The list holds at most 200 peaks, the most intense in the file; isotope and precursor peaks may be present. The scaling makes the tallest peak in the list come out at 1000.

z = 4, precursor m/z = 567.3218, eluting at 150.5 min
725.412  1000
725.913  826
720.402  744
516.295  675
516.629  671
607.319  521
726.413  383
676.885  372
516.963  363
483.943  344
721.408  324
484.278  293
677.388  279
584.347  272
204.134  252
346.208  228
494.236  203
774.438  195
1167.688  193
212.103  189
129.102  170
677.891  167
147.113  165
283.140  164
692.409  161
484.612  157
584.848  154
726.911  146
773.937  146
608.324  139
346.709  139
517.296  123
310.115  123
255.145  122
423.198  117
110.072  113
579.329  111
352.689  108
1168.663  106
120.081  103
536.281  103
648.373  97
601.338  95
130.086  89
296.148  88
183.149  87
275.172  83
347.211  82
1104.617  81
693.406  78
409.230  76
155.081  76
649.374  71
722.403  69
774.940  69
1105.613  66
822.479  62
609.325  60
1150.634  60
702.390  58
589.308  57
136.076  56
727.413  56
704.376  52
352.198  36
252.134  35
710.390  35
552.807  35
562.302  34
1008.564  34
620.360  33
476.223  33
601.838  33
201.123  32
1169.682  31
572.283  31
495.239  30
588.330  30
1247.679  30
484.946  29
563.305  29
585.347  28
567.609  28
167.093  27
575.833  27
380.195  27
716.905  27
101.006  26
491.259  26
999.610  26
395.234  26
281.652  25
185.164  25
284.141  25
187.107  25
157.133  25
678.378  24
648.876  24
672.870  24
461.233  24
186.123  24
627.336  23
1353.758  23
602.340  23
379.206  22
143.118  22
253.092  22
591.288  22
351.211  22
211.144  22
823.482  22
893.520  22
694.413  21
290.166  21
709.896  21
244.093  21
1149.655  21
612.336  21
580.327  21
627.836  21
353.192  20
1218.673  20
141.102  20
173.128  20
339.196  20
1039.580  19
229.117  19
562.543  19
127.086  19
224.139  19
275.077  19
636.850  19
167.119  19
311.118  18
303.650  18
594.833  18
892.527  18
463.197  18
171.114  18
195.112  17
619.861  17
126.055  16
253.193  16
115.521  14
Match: ALGHDLLPPGGAPAGLRVLDAAGK [99%]
PTMs: none; Precursor error: -0.6 ppm; Matched intensity: 82%; Bond coverage: 14 of 23; Taxon: Homo sapiens; Stretches of unproven order: A1-H4, P13-L19
Assigned peaks: 147.113 -> y1 | 204.134 -> y2 | 275.172 -> y3 | 346.208 -> y4 | 461.233 -> y5 | 1167.688 -> y12 | 584.347 -> y12++ | 619.861 -> y13++ | 648.373 -> y14++ | 676.885 -> y15++ | 725.412 -> y16++ | 483.943 -> y16+++ | 773.937 -> y17++ | 516.295 -> y17+++ | 379.206 -> b4 | 494.236 -> b5 | 607.319 -> b6 | 720.402 -> b7 | 409.230 -> b8++ | 129.102 -> y1-H2O | 130.086 -> y1-NH3 | 186.123 -> y2-H2O | 187.107 -> y2-NH3 | 575.833 -> y12-NH3++ | 716.905 -> y16-NH3++ | 167.119 -> b2-H2O | 224.139 -> b3-H2O | 476.223 -> b5-H2O | 589.308 -> b6-H2O | 702.390 -> b7-H2O | 710.390 -> b16-H2O++ | 157.133 -> a2 | 351.211 -> a4 | 579.329 -> a6 | 692.409 -> a7 | 127.086 -> internal PG-CO | 143.118 -> internal LG-CO | 155.081 -> internal PG | 171.114 -> internal LG | 183.149 -> internal LP-CO | 195.112 -> internal PP | 201.123 -> internal DL-CO | 211.144 -> internal LP | 212.103 -> internal PGG | 229.117 -> internal DL | 252.134 -> internal PPG | 253.092 -> internal HD | 283.140 -> internal PGGA | 310.115 -> internal GHD | 380.195 -> internal PPGGA | 423.198 -> internal LGHD | 110.072 -> H immonium | 284.141 -> internal PGGA isotope | 311.118 -> internal GHD isotope | 347.211 -> y4 isotope | 484.278 -> y16+++ isotope | 484.612 -> y16+++ 2nd isotope | 484.946 -> y16+++ 3rd isotope | 495.239 -> b5 isotope | 516.629 -> y17+++ isotope | 516.963 -> y17+++ 2nd isotope | 517.296 -> y17+++ 3rd isotope | 580.327 -> a6 isotope | 584.848 -> y12++ isotope | 585.347 -> y12++ 2nd isotope | 608.324 -> b6 isotope | 609.325 -> b6 2nd isotope | 648.876 -> y14++ isotope | 677.388 -> y15++ isotope | 677.891 -> y15++ 2nd isotope | 693.406 -> a7 isotope | 694.413 -> a7 2nd isotope | 721.408 -> b7 isotope | 725.913 -> y16++ isotope | 726.413 -> y16++ 2nd isotope | 726.911 -> y16++ 3rd isotope | 774.438 -> y17++ isotope | 774.940 -> y17++ 2nd isotope

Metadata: The origin of the sample is Homo sapiens. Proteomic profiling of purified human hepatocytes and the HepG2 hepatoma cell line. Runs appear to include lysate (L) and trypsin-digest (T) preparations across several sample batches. The sample: method: Q Exactive, LC-MS/MS. Digestion of the proteins employed trypsin. Acquired with HCD fragmentation.